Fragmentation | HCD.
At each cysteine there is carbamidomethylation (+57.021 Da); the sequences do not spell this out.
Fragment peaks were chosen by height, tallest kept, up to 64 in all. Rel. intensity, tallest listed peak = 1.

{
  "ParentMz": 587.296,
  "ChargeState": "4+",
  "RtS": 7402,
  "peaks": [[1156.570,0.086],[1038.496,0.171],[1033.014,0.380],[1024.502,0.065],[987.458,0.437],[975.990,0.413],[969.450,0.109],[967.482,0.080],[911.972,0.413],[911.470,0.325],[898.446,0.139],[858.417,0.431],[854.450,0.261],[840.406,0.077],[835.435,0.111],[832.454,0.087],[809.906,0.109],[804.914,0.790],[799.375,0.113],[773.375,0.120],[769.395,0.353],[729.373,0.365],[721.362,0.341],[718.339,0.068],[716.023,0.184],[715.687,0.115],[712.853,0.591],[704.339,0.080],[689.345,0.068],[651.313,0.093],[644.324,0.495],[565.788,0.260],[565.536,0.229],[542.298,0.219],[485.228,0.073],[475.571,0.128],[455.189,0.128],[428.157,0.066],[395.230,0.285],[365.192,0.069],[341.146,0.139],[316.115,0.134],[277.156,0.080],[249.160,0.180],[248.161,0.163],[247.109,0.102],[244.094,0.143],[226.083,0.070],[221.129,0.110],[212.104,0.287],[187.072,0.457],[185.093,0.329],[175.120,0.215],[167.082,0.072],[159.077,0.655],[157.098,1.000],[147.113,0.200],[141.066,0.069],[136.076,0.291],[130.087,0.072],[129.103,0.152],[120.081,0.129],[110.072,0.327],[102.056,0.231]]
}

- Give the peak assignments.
  157.098: a2, 804.914: y12^2+, 712.853: y10^2+, 644.324: y9^2+, 911.972: y14^2+ M+1, 975.990: y15^2+, 1033.014: y16^2+, 769.395: y11^2+, 721.362: y17^3+, 185.093: b2, 110.072: immonium H, 911.470: y14^2+, 212.104: internal-PN, 854.450: y13^2+, 565.788: y18^4+ M+1, 102.056: immonium E, 565.536: y18^4+, 175.120: y1, 244.094: internal-NE, 341.146: internal-PNE, 120.081: immonium F, 475.571: y10^3+, 455.189: internal-PNEN, 773.375: y5, 651.313: internal-PPNENV, 1156.570: y8-17, 967.482: y15-17^2+, 704.339: y10-17^2+, 167.082: b2-18, 226.083: internal-NE-18, 365.192: internal-IHN, 1024.502: y16-17^2+

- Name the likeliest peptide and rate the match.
  SPPNENVAIHNPFRPWWER (confident)